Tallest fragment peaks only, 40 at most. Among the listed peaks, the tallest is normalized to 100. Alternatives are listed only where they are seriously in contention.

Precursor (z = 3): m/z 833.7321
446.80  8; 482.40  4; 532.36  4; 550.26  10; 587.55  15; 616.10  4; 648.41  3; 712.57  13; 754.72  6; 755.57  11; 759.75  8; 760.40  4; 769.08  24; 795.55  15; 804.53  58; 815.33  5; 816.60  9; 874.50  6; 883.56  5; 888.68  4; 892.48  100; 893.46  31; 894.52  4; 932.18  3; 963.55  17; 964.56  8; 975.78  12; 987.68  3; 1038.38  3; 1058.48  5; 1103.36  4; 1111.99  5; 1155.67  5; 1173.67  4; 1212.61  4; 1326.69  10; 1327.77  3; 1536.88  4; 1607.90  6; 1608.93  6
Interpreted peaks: 648.41 y6 | 795.55 y7 | 892.48 y8 | 446.80 y8++ | 963.55 y9 | 482.40 y9++ | 1173.67 y11 | 587.55 y11++ | 616.10 y12++ | 888.68 y17++ | 932.18 y18++ | 975.78 y19++ | 1111.99 y22++ | 550.26 b5 | 1212.61 b11 | 1326.69 b13 | 712.57 b14++ | 1536.88 b15 | 769.08 b15++ | 1607.90 b16 | 804.53 b16++ | 874.50 y8-H2O | 1155.67 y11-H2O | 532.36 b5-H2O | 893.46 y8 iso1 | 1327.77 b13 iso1 | 1608.93 b16 iso1
Top candidate: YLSSVSSQ[Deamidated]ETQ[Deamidated]GGPLAPM[Oxidation]TGTIEK - 0.90
Elemental formula: C106H171N25O42S
Error: +0.4 ppm
Backbone bonds with an ion: 12 of 23
From protein: Methylcrotonoyl-CoA carboxylase subunit alpha, mitochondrial (MCCC1, Q96RQ3)
Position in protein: 636-659
Organism: Homo sapiens
Precursor neutral mass: 2498.174 Da
Order not shown by the fragments: Y1-L2, S3-V5, Q8-Q11, T19-K24

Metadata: The sample was taken from Homo sapiens. The study maps proteins bound to the long non-coding RNA TUG1 in HEK293T cells by CRISPR-guided proximity biotinylation (CARPID) followed by quantitative mass spectrometry, under normal conditions and after camptothecin treatment. MALAT1-targeted CARPID serves as a specificity comparison. Sample conditions: strain: HEK293T; material: cells; treatment: bait: MALAT1-targeting guide RNA; method: CARPID proximity labelling, LC-MS/MS. The protein sample was treated with trypsin for digestion. Fragment m/z values are accurate only to about 0.5.